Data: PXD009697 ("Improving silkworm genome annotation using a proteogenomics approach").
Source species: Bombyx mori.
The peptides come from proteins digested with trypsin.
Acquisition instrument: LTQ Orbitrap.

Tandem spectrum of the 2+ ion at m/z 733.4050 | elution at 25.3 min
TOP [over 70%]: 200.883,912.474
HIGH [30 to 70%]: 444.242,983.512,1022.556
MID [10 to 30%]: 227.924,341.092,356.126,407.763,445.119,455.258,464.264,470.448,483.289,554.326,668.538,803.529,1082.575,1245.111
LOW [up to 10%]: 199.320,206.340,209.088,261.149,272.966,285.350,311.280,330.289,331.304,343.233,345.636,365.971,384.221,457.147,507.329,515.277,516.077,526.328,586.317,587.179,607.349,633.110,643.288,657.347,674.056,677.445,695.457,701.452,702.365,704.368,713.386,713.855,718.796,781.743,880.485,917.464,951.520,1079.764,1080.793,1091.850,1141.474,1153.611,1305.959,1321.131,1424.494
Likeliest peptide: AVAAAVAPSAAAAPAEK
Estimated confidence: 99%
Runners-up: n/a
Modified residues: none
Chemical formula: C64H108N18O21
Theoretical neutral mass: 1464.7936 Da
Backbone bonds with an ion: 8 of 16
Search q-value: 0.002
Source protein: 60S acidic ribosomal protein P0 (RpP0, Q5UAU1)
Assignments: 384.221 = b5, 444.242 = y4, 483.289 = b6, 515.277 = y5, 526.328 = a7, 554.326 = b7, 586.317 = y6, 657.347 = y7, 880.485 = b11, 912.474 = y10, 951.520 = b12, 983.512 = y11, 1022.556 = b13, 1082.575 = y12, 1153.611 = y13